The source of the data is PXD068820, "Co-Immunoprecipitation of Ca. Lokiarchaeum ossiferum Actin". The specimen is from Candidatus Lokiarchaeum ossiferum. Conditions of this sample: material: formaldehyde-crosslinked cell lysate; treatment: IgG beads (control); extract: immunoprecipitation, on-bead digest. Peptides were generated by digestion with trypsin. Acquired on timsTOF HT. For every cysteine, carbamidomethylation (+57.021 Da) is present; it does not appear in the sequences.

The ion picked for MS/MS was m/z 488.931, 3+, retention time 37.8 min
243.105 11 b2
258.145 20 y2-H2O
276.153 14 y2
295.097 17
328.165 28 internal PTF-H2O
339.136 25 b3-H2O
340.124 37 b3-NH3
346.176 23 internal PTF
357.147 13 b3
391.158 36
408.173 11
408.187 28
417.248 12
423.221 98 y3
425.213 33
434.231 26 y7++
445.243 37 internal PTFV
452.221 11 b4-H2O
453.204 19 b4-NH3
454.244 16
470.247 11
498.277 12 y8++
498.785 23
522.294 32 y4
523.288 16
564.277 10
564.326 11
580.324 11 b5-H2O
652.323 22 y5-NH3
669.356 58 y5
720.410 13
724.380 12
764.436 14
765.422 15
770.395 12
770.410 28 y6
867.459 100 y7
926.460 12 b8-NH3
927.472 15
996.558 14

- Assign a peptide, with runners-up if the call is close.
  QNNIKPTFVFEK
ID confidence: firm, 99%

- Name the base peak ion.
  At m/z 867.459: y7, corresponding to the last 7 residues (PTFVFEK), charge 1+.

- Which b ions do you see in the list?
  b2 and b3.

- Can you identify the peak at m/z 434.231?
  Peak at m/z 434.231, assigned y7++: the last 7 residues (PTFVFEK), charge 2+.

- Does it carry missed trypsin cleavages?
  Count: 0.